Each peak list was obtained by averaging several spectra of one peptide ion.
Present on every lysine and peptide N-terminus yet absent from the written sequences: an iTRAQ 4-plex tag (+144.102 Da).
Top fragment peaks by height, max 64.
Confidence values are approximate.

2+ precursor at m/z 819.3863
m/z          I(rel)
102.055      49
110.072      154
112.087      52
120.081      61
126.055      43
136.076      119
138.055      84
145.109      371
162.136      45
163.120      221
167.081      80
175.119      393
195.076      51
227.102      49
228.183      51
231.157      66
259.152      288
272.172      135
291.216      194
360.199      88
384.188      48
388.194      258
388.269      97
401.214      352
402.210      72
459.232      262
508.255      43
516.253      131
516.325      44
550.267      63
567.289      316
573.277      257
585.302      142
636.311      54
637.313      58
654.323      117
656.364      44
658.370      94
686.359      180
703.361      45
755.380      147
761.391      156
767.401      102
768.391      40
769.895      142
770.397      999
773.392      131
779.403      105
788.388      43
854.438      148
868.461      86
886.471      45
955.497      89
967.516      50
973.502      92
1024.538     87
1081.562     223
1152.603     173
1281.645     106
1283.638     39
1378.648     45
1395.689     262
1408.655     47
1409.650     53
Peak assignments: 175.119 [y1 +R], 401.214 [y3 +PE], 259.152 [b1 +N], 388.194 [b2 +E], 459.232 [b3 +A], 516.253 [b4 +G], 573.277 [b5 +G], 686.359 [b6 +L], 773.392 [b7 +S], 886.471 [b8 +L], 973.502 [b9 +S], 384.188 [y3-NH3], 567.289 [y5-H3PO4], 654.323 [y6-H3PO4], 767.401 [y7-H3PO4], 854.438 [y8-H3PO4], 967.516 [y9-H3PO4], 1024.538 [y10-H3PO4], 1081.562 [y11-H3PO4], 1152.603 [y12-H3PO4], 1281.645 [y13-H3PO4], 755.380 [b7-H2O], 868.461 [b8-H2O], 955.497 [b9-H2O], 231.157 [a1], 360.199 [a2], 658.370 [a6], 770.397 [p-H3PO4++], 227.102 [int. PE], 102.055 [imm. E], 112.087 [imm. R-NH3], 145.109 [cleaved tag], 768.391 [y7-H3PO4 isotope]
Peptide call: NEAGGLSLSPS(+79.97)PER
Match probability: 0.60
Alternatives: NEAGGLSLS(+79.97)PSPER, 0.40
The fragments leave the site open.
Taxon: Mus musculus

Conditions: Organism of origin: Mus musculus. The fragments were produced by HCD.